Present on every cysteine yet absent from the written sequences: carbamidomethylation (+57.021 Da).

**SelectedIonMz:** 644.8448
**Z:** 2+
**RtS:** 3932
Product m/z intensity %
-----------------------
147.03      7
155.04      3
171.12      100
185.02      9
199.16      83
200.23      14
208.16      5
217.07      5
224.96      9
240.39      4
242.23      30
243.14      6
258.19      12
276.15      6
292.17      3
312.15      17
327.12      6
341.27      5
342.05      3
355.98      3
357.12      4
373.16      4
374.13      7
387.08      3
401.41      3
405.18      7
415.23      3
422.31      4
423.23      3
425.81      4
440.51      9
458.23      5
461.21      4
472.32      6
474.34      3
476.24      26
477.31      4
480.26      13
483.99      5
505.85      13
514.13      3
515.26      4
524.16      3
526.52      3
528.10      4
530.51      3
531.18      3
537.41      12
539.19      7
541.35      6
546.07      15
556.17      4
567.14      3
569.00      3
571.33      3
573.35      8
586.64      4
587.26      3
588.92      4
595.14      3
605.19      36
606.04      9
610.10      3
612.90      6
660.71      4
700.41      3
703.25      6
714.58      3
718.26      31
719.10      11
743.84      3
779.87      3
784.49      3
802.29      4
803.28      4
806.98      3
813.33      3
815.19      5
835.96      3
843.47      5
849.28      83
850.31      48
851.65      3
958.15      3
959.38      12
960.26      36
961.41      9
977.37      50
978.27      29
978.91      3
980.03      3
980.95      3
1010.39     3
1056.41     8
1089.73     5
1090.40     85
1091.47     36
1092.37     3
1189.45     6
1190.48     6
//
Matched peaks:
y1	147.03
a2	171.12
b2	199.16
y2	276.15
b3	312.15
y3-H2O	387.08
y3	405.18
y4-H2O	458.23
y4	476.24
y4 M+1	477.31
y8-H2O^2	480.26
y9^2	546.07
b5	571.33
y5-H2O	587.26
y5	605.19
y5 M+1	606.04
y6	718.26
y6 M+1	719.10
b7	813.33
y7	849.28
y7 M+1	850.31
y8-H2O	959.38
y8	977.37
y8 M+1	978.27
y9	1090.40
y9 M+1	1091.47
y10	1189.45
Suggested sequence: VVIQMLEAEEK
Assignment confidence: 99%
Modifications: none | Chemical formula: C56H97N13O19S | Precursor mass error: +0.5 ppm | Backbone bonds with an ion: 10 of 10 | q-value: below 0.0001 | Source protein: Co-chaperonin GroES (groES, D6GT66) | Residues: 10-20 | Precursor neutral mass: 1287.675 Da | Order taken from the database: none

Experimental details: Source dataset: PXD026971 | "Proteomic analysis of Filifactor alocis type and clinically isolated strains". Derived from Filifactor alocis. The study compares the whole proteomes of a Filifactor alocis reference strain and nine clinical oral isolates by label-free quantification, in triplicate cultures per strain. Strains carrying the RTX toxin gene ftxA are compared with strains lacking it. Protein cleavage by trypsin. Fragmentation: HCD; instrument: Orbitrap Fusion. The fragment scans are low resolution (about ±0.5 m/z).